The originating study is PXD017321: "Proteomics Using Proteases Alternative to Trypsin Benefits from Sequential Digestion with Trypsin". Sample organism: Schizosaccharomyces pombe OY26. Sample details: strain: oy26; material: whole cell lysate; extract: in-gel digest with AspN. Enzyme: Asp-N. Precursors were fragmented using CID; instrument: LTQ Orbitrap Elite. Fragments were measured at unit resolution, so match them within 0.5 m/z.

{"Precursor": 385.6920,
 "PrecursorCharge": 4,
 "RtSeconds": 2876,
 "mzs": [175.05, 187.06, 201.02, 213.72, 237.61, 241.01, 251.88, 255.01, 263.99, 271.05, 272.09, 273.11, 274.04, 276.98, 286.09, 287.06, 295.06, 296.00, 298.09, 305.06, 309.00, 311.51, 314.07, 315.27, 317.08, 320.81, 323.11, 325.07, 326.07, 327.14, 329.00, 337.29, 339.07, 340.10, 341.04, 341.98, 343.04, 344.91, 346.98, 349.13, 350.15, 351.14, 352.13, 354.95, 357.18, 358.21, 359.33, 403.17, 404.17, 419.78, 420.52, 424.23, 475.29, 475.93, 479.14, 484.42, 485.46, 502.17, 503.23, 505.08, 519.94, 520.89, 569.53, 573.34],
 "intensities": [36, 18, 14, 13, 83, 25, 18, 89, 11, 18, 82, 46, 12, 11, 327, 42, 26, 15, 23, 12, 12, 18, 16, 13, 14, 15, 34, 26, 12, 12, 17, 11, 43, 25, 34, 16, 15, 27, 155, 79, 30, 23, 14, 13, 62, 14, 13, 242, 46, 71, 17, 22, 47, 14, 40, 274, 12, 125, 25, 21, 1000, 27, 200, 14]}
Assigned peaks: y7(2+) (419.78) | y8(2+) +E (484.42) | y9(2+) +A (519.94) | y10(2+) +V (569.53) | b2 +DR (272.09) | b3 +M (403.17) | b4 +V (502.17) | b2-NH3 (255.01) | y3 or y9(3+) (346.98) | b3 isotope (404.17) | b4 isotope (503.23)
What it could be:
* DRMVAEAEKYKAE, confident
Chemical formula: C65H106N18O23S
Intensity explained: 59%
Bond coverage: 5 of 12
Species: Schizosaccharomyces pombe
Measured neutral mass: 1538.739 Da
Residues the ladder does not order: D1-R2, A7-E13